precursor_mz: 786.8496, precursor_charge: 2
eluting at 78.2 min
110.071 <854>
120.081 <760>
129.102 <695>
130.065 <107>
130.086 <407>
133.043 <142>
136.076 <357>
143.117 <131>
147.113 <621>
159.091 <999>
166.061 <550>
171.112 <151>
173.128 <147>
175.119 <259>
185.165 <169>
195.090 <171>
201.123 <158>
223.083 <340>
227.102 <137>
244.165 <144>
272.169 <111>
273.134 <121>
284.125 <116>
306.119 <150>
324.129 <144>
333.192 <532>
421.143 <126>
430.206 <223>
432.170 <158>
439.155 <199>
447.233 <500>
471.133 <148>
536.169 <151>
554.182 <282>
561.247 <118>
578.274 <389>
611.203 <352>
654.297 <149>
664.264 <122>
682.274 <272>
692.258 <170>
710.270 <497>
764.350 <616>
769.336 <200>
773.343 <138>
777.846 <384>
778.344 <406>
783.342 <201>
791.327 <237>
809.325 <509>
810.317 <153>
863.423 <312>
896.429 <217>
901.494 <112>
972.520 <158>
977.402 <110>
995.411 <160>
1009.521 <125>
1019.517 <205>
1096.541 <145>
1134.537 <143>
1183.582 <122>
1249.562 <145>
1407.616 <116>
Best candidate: (+27.99)-HGTDDGVVWMNWK - 0.90
Mods: formylation on the N-terminus
Theoretical neutral mass: 1571.6827 Da
Backbone bonds with an ion: 12 of 12
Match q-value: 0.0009
Protein: Fibrinogen beta chain (FGB, P02675)
Protein's organism: Homo sapiens
Residues whose order the peaks leave open: none
Peak annotations:
110.071 <854> <imm H>
120.081 <760> <?>
129.102 <695> <y1-H2O>
130.065 <107> <?>
130.086 <407> <y1-NH3>
133.043 <142> <?>
136.076 <357> <?>
143.117 <131> <?>
147.113 <621> <y1>
159.091 <999> <imm W>
166.061 <550> <b1>
171.112 <151> <?>
173.128 <147> <?>
175.119 <259> <?>
185.165 <169> <?>
195.090 <171> <a2>
201.123 <158> <?>
223.083 <340> <b2>
227.102 <137> <?>
244.165 <144> <?>
272.169 <111> <?>
273.134 <121> <?>
284.125 <116> <?>
306.119 <150> <b3-H2O>
324.129 <144> <b3>
333.192 <532> <y2>
421.143 <126> <b4-H2O>
430.206 <223> <y3-NH3>
432.170 <158> <internal WMN>
439.155 <199> <b4>
447.233 <500> <y3>
471.133 <148> <?>
536.169 <151> <b5-H2O>
554.182 <282> <b5>
561.247 <118> <y4-NH3>
578.274 <389> <y4>
611.203 <352> <b6>
654.297 <149> <?>
664.264 <122> <?>
682.274 <272> <a7>
692.258 <170> <b7-H2O>
710.270 <497> <b7>
764.350 <616> <y5>
769.336 <200> <?>
773.343 <138> <?>
777.846 <384> <prec-H2O²⁺>
778.344 <406> <prec-NH3²⁺>
783.342 <201> <?>
791.327 <237> <b8-H2O>
809.325 <509> <?>
810.317 <153> <?>
863.423 <312> <y6>
896.429 <217> <?>
901.494 <112> <?>
972.520 <158> <?>
977.402 <110> <b9-H2O>
995.411 <160> <b9>
1009.521 <125> <?>
1019.517 <205> <y8>
1096.541 <145> <?>
1134.537 <143> <y9>
1183.582 <122> <?>
1249.562 <145> <y10>
1407.616 <116> <y12>

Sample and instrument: Sample source (organism): Homo sapiens. Human fingertip amputations were treated with a silicone finger cap with a reservoir from which wound fluid was collected at regular intervals during regeneration. Wound fluid proteomes were profiled by gel-based LC-MS/MS to characterize four clinically defined regeneration phases (coagulation, hypergranulation, proliferation, epithelialization). Each wound fluid sample was separated on a gel and cut into several regions that were measured separately. Experimental condition: material: wound fluid; clinical group: fingertip amputation wound; treatment: silicone finger cap. Proteolysis: trypsin. Run on Q Exactive HF.